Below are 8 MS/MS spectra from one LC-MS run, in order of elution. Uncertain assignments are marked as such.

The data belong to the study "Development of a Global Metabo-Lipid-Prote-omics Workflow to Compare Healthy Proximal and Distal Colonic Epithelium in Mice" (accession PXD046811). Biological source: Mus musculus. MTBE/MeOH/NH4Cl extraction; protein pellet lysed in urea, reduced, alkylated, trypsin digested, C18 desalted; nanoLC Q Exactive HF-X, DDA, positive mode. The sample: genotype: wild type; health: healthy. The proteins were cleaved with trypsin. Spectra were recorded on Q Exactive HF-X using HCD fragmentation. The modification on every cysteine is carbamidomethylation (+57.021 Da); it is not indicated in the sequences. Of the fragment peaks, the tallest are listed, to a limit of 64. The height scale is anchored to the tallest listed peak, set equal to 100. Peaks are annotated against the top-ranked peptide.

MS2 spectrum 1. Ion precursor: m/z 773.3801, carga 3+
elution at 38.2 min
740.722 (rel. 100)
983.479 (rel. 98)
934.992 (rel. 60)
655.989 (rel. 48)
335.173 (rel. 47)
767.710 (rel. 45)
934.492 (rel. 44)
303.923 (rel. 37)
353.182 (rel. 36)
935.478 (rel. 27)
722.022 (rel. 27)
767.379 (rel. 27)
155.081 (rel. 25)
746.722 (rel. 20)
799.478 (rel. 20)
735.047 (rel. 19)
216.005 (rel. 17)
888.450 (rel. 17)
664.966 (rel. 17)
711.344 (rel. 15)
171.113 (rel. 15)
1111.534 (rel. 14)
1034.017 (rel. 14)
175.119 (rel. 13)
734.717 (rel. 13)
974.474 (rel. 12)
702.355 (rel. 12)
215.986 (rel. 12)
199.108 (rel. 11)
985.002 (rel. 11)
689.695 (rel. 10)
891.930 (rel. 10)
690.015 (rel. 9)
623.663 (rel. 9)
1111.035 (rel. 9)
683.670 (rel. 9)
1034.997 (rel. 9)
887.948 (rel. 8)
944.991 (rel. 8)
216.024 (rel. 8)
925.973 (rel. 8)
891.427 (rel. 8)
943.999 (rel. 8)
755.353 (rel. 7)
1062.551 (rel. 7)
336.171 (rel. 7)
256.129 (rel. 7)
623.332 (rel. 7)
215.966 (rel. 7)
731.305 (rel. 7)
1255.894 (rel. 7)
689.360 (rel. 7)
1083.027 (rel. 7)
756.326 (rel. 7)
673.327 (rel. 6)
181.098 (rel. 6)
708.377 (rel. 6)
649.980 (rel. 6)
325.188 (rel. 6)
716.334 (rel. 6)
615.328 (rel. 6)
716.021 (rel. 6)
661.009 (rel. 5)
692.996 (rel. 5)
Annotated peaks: 175.12 = y1, 799.48 = y8, 983.48 = y20++, 722.02 = y22+++, 1111.04 = y23++, 155.08 = b2, 353.18 = b4, 934.49 = y20-H3PO4++, 974.47 = y20-H2O++, 335.17 = b4-H2O, 711.34 = b16-H3PO4++, 325.19 = a4, 740.72 = p-H3PO4+++, 767.38 = p-H2O+++, 767.71 = p-NH3+++, 171.11 = int. AV, 181.10 = int. PT-H2O, 199.11 = int. PT, 256.13 = int. GPT, 934.99 = y20-H3PO4++ isotope, 1111.53 = y23++ isotope
Peptide: PGPTPSGTNVGSSGRS(+79.97)PSKAVAAR
Probability: 70%
Not ruled out: PGPTPSGTNVGSS(+79.97)GRSPSKAVAAR - 5%; PGPTPSGTNVGS(+79.97)SGRSPSKAVAAR - 5%; PGPTPS(+79.97)GTNVGSSGRSPSKAVAAR - 5%
The doubt is over which residue is modified.

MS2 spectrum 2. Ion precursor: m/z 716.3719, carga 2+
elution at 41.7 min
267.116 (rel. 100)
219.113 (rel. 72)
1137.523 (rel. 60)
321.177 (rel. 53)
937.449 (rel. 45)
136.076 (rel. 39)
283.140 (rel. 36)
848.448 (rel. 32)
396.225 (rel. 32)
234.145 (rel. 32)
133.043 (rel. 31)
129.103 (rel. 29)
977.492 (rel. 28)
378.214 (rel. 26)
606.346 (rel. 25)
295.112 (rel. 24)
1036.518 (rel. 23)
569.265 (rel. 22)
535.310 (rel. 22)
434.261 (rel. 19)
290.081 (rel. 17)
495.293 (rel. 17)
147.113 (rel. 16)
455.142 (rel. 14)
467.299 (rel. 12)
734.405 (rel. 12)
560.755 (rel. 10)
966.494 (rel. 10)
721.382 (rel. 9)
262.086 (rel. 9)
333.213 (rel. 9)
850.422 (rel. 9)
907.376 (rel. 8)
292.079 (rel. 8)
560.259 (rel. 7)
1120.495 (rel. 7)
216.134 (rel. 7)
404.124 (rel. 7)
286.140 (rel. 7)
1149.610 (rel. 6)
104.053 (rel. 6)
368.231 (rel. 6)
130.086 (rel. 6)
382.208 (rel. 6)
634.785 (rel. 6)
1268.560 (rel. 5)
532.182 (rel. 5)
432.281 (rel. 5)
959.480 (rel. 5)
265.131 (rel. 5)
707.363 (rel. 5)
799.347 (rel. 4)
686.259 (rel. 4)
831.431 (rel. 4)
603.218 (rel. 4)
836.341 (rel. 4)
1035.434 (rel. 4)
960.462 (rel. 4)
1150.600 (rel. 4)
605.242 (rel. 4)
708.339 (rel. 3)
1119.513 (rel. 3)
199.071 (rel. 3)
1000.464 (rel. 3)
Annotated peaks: 147.11 = y1, 234.15 = y2, 333.21 = y3, 432.28 = y4, 850.42 = y8, 937.45 = y9, 1036.52 = y10, 1149.61 = y11, 283.14 = b3, 396.23 = b4, 495.29 = b5, 1000.46 = b10, 129.10 = y1-H2O, 130.09 = y1-NH3, 216.13 = y2-H2O, 265.13 = b3-H2O, 378.21 = b4-H2O, 368.23 = a4, 467.30 = a5, 707.36 = p-H2O++
Peptide: D(-18.01)GKLVSESSDVVSK
Probability: 85%
Not ruled out: none in contention

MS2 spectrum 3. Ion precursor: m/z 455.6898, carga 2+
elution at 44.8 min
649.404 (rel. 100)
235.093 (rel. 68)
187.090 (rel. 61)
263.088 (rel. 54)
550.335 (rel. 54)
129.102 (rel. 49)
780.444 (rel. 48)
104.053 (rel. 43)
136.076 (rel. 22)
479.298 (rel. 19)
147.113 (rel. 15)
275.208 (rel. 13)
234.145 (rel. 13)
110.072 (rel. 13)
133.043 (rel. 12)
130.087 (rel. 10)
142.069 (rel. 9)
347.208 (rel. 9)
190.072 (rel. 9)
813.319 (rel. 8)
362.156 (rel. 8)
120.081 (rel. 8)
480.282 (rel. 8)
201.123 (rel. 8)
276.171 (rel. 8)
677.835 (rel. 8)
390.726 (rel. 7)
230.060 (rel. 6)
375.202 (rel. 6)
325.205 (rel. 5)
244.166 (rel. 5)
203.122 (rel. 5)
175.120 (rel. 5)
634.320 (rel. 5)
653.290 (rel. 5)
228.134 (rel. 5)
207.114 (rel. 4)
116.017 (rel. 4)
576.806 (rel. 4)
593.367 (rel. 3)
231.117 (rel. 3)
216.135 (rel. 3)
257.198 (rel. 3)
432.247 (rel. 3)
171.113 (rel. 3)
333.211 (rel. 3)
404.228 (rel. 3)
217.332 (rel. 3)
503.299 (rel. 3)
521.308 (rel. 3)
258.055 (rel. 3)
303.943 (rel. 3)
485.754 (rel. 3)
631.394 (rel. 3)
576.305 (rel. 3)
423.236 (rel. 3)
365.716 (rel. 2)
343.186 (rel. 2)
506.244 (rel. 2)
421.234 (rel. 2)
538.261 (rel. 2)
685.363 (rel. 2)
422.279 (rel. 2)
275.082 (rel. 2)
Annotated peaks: 175.12 = y1, 276.17 = y2, 423.24 = y3, 538.26 = y4, 653.29 = y5, 813.32 = y6, 120.08 = imm. F, 133.04 = imm. C(cam)
Peptide: PCDDFTR
Probability: 85%
Not ruled out: none in contention

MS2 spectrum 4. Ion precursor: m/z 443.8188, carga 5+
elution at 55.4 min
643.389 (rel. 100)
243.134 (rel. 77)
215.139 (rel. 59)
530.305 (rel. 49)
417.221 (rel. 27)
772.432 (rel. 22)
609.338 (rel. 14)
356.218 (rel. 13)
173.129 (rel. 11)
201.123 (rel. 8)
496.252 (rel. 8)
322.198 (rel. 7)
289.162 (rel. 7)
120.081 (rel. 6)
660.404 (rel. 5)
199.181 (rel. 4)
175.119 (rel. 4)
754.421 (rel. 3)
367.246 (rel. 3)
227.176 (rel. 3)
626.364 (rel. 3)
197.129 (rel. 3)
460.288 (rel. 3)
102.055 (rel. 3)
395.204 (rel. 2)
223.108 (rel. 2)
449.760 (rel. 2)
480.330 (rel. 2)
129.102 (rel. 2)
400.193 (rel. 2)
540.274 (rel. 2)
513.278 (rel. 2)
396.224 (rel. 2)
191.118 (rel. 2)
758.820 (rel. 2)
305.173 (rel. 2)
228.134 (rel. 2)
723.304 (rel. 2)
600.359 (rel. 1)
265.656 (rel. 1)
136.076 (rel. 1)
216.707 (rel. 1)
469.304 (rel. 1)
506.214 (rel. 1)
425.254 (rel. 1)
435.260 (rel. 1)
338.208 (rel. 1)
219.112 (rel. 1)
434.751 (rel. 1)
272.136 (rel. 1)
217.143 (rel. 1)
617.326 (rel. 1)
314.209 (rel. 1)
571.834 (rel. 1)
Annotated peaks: 175.12 = y1, 723.30 = y12++, 758.82 = y13++, 506.21 = y13+++, 367.25 = b3, 480.33 = b4, 120.08 = imm. F, 136.08 = imm. Y
Peptide: RPLLAFACDDKDGKYDSSR at M+1
Probability: 50%
Not ruled out: none in contention

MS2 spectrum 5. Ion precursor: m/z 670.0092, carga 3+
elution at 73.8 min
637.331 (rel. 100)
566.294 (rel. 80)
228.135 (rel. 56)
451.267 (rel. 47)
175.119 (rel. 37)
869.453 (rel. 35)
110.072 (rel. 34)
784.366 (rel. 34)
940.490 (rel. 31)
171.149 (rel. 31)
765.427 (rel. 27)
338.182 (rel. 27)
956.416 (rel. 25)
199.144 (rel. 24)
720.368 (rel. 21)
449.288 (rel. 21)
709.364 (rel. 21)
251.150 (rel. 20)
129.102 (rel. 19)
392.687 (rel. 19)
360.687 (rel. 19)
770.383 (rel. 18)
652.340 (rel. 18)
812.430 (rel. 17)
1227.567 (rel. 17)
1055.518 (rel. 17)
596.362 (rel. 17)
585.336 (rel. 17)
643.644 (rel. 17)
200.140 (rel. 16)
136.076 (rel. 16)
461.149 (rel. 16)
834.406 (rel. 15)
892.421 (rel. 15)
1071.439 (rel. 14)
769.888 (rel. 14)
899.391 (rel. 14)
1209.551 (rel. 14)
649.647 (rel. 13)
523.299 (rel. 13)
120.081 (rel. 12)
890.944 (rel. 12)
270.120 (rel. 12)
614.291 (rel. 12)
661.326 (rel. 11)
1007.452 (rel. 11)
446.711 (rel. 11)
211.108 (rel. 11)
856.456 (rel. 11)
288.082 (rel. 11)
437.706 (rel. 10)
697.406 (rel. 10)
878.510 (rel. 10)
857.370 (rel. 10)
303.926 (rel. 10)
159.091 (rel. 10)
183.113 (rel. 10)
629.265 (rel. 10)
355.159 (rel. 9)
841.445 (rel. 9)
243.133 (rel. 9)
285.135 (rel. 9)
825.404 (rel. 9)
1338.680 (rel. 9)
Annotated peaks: 270.12 = y2, 709.36 = y7, 1338.68 = y12, 769.89 = y14++, 834.41 = y15++, 890.94 = y16++, 228.14 = b2, 661.33 = y12-NH3++, 825.40 = y15-H2O++, 211.11 = b2-NH3, 200.14 = a2, 355.16 = int. EPQ, 110.07 = imm. H, 120.08 = imm. F, 770.38 = y14++ isotope
Peptide: INLEAEPQEFKPIGTAHN
Probability: 90%
Not ruled out: none in contention

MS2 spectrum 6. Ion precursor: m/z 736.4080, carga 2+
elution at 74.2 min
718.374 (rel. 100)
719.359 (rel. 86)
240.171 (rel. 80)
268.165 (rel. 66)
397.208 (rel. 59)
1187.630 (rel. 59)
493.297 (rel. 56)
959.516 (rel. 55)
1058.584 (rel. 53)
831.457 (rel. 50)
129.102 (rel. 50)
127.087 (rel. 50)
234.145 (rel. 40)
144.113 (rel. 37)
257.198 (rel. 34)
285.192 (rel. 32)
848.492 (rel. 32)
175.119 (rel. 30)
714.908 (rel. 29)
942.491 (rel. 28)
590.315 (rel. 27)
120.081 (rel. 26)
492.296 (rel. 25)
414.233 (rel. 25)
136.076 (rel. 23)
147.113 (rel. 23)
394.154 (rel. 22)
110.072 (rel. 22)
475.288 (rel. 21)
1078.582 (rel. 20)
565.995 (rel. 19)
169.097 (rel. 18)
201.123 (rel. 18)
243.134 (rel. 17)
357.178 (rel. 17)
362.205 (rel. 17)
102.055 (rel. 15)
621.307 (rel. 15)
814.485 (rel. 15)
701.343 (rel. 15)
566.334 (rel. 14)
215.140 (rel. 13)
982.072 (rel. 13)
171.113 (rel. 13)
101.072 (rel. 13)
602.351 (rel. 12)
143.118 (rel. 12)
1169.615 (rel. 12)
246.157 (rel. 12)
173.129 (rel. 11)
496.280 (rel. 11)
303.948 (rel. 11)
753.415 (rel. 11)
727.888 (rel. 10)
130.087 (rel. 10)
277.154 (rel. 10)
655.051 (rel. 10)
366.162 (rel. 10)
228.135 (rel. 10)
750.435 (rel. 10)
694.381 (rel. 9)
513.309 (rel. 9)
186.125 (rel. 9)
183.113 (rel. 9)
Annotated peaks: 147.11 = y1, 234.15 = y2, 362.21 = y3, 475.29 = y4, 590.32 = y5, 718.37 = y6, 831.46 = y7, 959.52 = y8, 1058.58 = y9, 1187.63 = y10, 285.19 = b2, 414.23 = b3, 513.31 = b4, 129.10 = y1-H2O, 130.09 = y1-NH3, 701.34 = y6-NH3, 942.49 = y8-NH3, 1169.62 = y10-H2O, 268.17 = b2-NH3, 397.21 = b3-NH3, 496.28 = b4-NH3, 144.11 = a1, 257.20 = a2, 215.14 = int. LE-CO, 228.14 = int. VQ, 243.13 = int. LE, 357.18 = int. EVQ, 101.07 = imm. Q, 102.06 = imm. E
Peptide: K(+43.01)LEVQLQDLQSK
Probability: 90%
Not ruled out: none in contention

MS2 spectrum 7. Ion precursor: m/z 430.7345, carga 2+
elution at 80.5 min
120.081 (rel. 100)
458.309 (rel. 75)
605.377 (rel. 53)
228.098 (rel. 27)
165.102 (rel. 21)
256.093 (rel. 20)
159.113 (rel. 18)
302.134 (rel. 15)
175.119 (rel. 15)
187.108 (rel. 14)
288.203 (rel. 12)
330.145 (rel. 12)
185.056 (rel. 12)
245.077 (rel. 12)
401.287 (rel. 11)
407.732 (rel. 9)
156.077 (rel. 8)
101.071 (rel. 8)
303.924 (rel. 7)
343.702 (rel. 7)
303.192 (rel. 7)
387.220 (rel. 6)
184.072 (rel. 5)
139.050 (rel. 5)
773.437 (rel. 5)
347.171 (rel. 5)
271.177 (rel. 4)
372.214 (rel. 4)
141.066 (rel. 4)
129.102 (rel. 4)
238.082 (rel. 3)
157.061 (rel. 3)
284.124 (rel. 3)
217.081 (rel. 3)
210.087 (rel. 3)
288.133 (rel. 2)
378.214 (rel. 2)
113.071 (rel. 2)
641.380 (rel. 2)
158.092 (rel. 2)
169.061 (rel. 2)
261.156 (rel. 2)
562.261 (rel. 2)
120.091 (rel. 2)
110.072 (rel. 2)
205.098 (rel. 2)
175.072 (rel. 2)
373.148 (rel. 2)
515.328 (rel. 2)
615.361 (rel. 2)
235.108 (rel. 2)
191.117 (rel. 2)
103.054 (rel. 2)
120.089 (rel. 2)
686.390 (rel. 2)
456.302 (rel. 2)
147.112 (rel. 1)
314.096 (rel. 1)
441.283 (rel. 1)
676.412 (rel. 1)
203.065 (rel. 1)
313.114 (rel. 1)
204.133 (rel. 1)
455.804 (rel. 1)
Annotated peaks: 175.12 = y1, 288.20 = y2, 401.29 = y3, 458.31 = y4, 605.38 = y5, 303.19 = y5++, 676.41 = y6, 185.06 = b2, 256.09 = b3, 158.09 = y1-NH3, 271.18 = y2-NH3, 441.28 = y4-NH3, 238.08 = b3-H2O, 157.06 = a2, 228.10 = a3, 113.07 = int. S(-18.01)A-CO, 141.07 = int. S(-18.01)A, 205.10 = int. FG, 288.13 = int. S(-18.01)AF, 120.08 = imm. F
Peptide: DS(-18.01)AFGLLR
Probability: 45%
Not ruled out: D(-18.01)SAFGLLR - 45%
The doubt is over which residue is modified.

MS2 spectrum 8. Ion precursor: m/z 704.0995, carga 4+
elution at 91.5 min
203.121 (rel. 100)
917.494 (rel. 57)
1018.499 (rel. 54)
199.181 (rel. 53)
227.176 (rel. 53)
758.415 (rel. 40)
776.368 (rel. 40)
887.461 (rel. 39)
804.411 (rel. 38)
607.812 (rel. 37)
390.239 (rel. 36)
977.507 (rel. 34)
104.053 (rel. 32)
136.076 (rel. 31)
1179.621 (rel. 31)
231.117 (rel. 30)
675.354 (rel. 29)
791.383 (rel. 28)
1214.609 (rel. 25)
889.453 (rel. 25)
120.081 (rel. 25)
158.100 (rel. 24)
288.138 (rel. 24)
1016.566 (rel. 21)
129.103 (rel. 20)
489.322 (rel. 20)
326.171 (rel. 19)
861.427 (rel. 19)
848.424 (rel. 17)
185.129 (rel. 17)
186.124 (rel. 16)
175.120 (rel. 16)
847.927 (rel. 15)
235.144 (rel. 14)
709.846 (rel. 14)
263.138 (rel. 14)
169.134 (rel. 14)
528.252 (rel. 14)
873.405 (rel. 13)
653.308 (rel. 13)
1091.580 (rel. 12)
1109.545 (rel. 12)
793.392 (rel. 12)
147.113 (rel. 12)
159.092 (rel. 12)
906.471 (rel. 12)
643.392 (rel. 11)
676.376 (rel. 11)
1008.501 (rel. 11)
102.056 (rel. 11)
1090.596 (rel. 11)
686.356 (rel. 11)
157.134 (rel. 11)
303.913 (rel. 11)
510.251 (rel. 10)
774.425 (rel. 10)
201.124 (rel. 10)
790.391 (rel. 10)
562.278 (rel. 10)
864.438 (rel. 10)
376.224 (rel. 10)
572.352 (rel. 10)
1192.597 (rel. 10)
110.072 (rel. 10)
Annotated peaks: 175.12 = y1, 528.25 = y4, 776.37 = y6, 889.45 = y7, 1018.50 = y8, 1214.61 = y10, 607.81 = y10++, 861.43 = y24+++, 231.12 = b2, 288.14 = b3, 848.42 = b17++, 791.38 = b16-NH3++, 203.12 = a2, 326.17 = int. EPV, 102.06 = imm. E, 104.05 = imm. M, 110.07 = imm. H, 120.08 = imm. F
Peptide: MVGLSVGQMHATGLSEPVEITFSHER at M+1
Probability: 85%
Not ruled out: none in contention